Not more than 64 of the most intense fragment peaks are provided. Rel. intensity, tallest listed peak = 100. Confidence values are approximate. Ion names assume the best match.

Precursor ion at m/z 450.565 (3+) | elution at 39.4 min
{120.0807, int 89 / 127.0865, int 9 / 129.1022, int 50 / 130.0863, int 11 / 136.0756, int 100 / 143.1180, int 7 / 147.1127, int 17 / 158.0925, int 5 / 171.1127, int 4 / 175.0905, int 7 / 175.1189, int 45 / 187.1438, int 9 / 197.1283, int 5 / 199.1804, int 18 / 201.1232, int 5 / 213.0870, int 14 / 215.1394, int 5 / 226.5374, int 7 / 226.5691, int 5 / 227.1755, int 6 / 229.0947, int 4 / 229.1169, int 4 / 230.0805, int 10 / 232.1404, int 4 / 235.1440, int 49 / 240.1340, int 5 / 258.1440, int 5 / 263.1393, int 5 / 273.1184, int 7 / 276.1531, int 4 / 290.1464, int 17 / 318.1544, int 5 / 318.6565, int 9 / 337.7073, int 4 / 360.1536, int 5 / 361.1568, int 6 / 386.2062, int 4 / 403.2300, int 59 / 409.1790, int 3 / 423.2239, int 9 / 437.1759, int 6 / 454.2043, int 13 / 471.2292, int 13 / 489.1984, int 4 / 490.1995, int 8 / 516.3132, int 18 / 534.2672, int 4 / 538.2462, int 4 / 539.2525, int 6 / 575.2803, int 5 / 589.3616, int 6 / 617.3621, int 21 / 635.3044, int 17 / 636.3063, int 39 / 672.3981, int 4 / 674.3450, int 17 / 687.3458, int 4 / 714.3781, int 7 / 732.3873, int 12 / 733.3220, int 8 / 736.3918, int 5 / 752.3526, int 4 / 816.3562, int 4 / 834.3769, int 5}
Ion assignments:
* 175.1189 = y1+ +R
* 290.1464 = y2+ +D
* 403.2300 = y3+ +I
* 516.3132 = y4+ +I
* 617.3621 = y5+ +T
* 732.3873 = y6+ +D
* 471.2292 = b4+
* 733.3220 = b6+ +FD
* 834.3769 = b7+ +T
* 158.0925 = y1-NH3+
* 273.1184 = y2-NH3+
* 386.2062 = y3-NH3+
* 714.3781 = y6-H2O+
* 454.2043 = b4-NH3+
* 816.3562 = b7-H2O+
* 409.1790 = b7-NH3++
* 120.0807 = imm. F
Best match: KNNNFDTIIDR - 0.99
Modified residues: none
Theoretical neutral mass: 1348.6735 Da
Cleavages seen: 7 of 10
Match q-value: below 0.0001
Protein: cysteine-S-conjugate beta-lyase (Ferpe_0257, H9UA60)
Location: 6-16
Precursor neutral mass: 1348.673 Da
Termini: one end was not made by the enzyme
Order not shown by the fragments: K1-N4

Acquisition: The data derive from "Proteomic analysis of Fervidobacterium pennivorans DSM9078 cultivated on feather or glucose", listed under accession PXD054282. Taxonomy: Fervidobacterium pennivorans DSM 9078. Recorded for this sample: strain: DSM 9078; genome: CP003260. Proteins were subjected to digestion with trypsin. Which instrument? Orbitrap Exploris 480.